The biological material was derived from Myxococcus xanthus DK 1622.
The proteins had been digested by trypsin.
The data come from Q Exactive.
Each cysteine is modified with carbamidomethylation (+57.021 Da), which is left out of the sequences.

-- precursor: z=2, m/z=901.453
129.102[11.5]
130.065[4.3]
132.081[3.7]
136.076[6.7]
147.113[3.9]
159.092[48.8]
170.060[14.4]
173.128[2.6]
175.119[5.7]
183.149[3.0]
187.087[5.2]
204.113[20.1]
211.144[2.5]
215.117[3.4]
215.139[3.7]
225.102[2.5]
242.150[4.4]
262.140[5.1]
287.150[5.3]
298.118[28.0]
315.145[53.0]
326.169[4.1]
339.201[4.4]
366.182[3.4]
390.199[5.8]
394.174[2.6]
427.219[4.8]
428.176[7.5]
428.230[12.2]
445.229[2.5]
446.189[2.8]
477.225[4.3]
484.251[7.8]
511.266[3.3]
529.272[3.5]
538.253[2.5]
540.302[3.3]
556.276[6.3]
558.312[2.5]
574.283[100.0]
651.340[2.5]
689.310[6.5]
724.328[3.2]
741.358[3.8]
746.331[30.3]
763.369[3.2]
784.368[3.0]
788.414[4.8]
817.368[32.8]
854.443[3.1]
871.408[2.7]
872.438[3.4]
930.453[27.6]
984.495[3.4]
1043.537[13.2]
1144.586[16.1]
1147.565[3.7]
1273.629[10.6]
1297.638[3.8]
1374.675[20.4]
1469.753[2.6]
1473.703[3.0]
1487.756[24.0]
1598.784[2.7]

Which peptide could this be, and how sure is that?
WQLTETLLAGDPSGADK
Posterior probability: 0.99

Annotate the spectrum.
y1-H2O+ (129.10), y1+ (147.11), Imm-W (159.09), int. LT (215.14), int. QL (242.15), y2+ (262.14), a2+ (287.15), b2-NH3+ (298.12), b2+ (315.15), y4+ (390.20), int. PSGAD (428.18), b3+ (428.23), int. LTET (445.23), y5+ (477.23), b4-H2O+ (511.27), b4+ (529.27), y6-H2O+ (556.28), y6+ (574.28), y7+ (689.31), b6-H2O+ (741.36), y8+ (746.33), y9+ (817.37), b7-H2O+ (854.44), y10+ (930.45), y11+ (1043.54), y12+ (1144.59), y13+ (1273.63), y14+ (1374.68), y15+ (1487.76), y16-NH3+ (1598.78)

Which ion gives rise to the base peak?
The ion y6+ gives the peak at m/z 574.283; it corresponds to the last 6 residues (PSGADK), charge 1+.